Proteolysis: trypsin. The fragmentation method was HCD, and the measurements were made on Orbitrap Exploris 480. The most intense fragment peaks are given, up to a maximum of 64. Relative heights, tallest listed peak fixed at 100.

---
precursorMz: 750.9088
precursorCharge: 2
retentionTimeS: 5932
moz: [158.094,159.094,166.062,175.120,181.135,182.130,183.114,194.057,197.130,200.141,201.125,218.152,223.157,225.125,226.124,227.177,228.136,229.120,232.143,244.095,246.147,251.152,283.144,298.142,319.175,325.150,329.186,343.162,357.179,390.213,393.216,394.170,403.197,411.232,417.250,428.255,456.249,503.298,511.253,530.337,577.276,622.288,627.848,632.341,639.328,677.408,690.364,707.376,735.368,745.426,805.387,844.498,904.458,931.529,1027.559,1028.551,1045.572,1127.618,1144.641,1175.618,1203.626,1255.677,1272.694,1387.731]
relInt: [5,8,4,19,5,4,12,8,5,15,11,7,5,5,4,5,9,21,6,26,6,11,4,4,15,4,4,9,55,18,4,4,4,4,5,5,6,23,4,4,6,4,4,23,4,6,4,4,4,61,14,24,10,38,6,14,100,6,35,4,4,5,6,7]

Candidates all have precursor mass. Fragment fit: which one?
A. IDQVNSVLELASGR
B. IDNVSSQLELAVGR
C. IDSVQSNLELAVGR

A, i.e. IDQVNSVLELASGR.

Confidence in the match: 99%
Peak labels: 175.120 is y1, 232.143 is y2, 319.175 is y3, 390.213 is y4, 503.298 is y5, 632.341 is y6, 745.426 is y7, 844.498 is y8, 931.529 is y9, 1045.572 is y10, 1144.641 is y11, 1272.694 is y12, 1387.731 is y13, 229.120 is b2, 357.179 is b3, 456.249 is b4, 158.094 is y1-NH3, 1027.559 is y10-H2O, 1028.551 is y10-NH3, 1127.618 is y11-NH3, 1255.677 is y12-NH3, 627.848 is y12-H2O²⁺, 201.125 is a2, 329.186 is a3, 428.255 is a4, 200.141 is int. QV-CO, 228.136 is int. QV, 244.095 is int. DQ, 343.162 is int. DQV